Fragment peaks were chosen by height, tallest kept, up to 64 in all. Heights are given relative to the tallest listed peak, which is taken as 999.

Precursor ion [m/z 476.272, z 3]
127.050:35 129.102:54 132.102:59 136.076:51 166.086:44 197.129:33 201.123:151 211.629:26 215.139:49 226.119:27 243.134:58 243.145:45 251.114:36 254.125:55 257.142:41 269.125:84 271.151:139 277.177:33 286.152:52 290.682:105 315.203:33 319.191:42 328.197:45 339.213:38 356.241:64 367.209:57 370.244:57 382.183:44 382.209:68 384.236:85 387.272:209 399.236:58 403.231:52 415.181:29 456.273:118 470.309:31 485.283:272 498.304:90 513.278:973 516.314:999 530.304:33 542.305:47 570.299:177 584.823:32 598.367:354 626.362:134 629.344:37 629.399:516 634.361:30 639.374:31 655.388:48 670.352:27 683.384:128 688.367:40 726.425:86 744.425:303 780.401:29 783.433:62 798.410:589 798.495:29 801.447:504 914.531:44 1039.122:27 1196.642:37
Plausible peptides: {"GGRLEIGDIERVL": "confident"}
Molecular formula: C61H107N19O20; Theoretical neutral mass: 1425.7940 Da; Bond coverage: 10 of 12; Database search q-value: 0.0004; Protein: Vitellogenin-6 (vit-6, P18948); Protein positions: 830-842; Taxon: Caenorhabditis elegans
Peak assignments: 132.102 is y(1); 215.139 is internal LE-28; 243.134 is internal LE; 254.125 is b(3)-17; 257.142 is b(5)^2; 271.151 is b(3); 286.152 is internal ER; 315.203 is y(5)^2; 356.241 is a(4); 367.209 is b(4)-17; 370.244 is y(3)-17; 384.236 is b(4); 387.272 is y(3); 399.236 is internal RLE; 415.181 is internal EIGD; 485.283 is a(5); 498.304 is y(4)-18; 513.278 is b(5); 516.314 is y(4); 598.367 is a(6); 626.362 is b(6); 629.399 is y(5); 655.388 is a(7); 683.384 is b(7); 744.425 is y(6); 780.401 is b(8)-18; 783.433 is y(7)-18; 798.410 is b(8); 801.447 is y(7); 914.531 is y(8); 1196.642 is b(11)

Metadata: The material is from Caenorhabditis elegans. Sample details: strain: syp-4::ha(ie29); gfp::cosa-1(meIs8); genotype: HA-tagged SYP-4, GFP-tagged COSA-1; material: meiotic nuclei from germline; time: young adult (48 hours after L1); medium: peptone-enriched nematode growth medium with E. coli OP50; treatment: bait: anti-HA antibody (SYP-4::HA); extract: anti-HA immunoprecipitation, in-gel digestion. enzyme=chymotrypsin.